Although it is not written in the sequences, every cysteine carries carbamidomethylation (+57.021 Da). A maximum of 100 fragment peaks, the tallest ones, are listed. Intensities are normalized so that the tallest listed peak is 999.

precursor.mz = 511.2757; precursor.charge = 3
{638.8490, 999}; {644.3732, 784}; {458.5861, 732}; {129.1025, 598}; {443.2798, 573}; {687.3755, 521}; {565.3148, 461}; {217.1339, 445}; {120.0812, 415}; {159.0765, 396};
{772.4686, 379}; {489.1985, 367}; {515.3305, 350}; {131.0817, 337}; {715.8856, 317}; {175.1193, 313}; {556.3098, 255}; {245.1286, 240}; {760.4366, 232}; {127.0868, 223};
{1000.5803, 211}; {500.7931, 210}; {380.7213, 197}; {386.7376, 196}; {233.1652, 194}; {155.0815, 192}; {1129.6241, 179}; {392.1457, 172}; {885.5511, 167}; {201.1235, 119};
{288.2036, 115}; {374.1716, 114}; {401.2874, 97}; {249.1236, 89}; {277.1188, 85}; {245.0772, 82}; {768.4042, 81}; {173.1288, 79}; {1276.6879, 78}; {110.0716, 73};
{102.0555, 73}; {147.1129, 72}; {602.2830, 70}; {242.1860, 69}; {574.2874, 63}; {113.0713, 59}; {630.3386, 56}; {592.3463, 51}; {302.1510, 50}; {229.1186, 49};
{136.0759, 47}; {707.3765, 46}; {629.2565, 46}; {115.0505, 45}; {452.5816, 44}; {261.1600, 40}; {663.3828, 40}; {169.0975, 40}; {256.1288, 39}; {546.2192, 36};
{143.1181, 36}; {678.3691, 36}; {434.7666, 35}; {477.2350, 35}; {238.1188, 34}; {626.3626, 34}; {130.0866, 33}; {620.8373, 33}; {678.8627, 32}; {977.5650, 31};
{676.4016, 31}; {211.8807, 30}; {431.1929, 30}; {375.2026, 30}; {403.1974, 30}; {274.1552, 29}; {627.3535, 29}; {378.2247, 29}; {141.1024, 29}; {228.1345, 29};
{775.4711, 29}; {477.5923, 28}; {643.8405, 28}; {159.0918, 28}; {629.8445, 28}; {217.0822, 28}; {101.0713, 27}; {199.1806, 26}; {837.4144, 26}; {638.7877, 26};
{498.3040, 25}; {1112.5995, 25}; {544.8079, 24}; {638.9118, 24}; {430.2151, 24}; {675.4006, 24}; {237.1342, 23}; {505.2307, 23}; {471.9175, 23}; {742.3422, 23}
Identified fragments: imm. E at 102.0555; imm. F at 120.0812; internal GP-28 at 127.0868; a2 at 131.0817; internal GP at 155.0815; b2 at 159.0765; y1 at 175.1193; internal DL-28 at 201.1235; internal ED-28 at 217.0822; internal PF-28 at 217.1339; a3 at 228.1345; internal DL at 229.1186; b3-18 at 238.1188; internal LK at 242.1860; internal ED at 245.0772; internal PF at 245.1286; internal FE-28 at 249.1236; b3 at 256.1288; internal FE at 277.1188; y2 at 288.2036; internal GPF at 302.1510; internal PFE at 374.1716; a4 at 375.2026; y6-17^2+ at 378.2247; y6^2+ at 386.7376; internal FED at 392.1457; y3 at 401.2874; b4 at 403.1974; internal GPFE at 431.1929; y7-17^2+ at 434.7666; y7^2+ at 443.2798; y11^3+ at 458.5861; y12^3+ at 477.5923; internal PFED at 489.1985; y4-17 at 498.3040; y8^2+ at 500.7931; internal FEDL at 505.2307; y4 at 515.3305; y9-18^2+ at 556.3098; y9^2+ at 565.3148; internal PFEDL at 602.2830; y5-18 at 626.3626; b6-18 at 629.2565; y10-18^2+ at 629.8445; y10-17^2+ at 630.3386; y10^2+ at 638.8490; y5 at 644.3732; y11-18^2+ at 678.3691; y11-17^2+ at 678.8627; y11^2+ at 687.3755; y12-17^2+ at 707.3765; y12^2+ at 715.8856; b7-18 at 742.3422; y6 at 772.4686; y7 at 885.5511; y8 at 1000.5803; y9-17 at 1112.5995; y9 at 1129.6241; y10 at 1276.6879
Suggested sequence: TGPFEDLKENLIR (near certain, 99%)
PTMs: none | Elemental formula: C68H110N18O22 | Precursor mass error: +0.7 ppm | Intensity explained: 81% | Cleavages seen: 12 of 12 | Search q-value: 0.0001 | Protein: Tyrosine-protein kinase SYK (Syk, P48025) | Protein's organism: Mus musculus | Order not shown by the fragments: none

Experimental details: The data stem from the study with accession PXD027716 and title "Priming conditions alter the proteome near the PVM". The sample material stems from Mus musculus. Sample conditions: strain: T. gondii ME49 expressing GFP and luciferase; material: bone marrow-derived dendritic cells; treatment: Toxoplasma gondii infection; time: 2 h post-infection. Digestion enzyme: trypsin. Tandem mass spectra were obtained on Q Exactive HF by means of HCD fragmentation.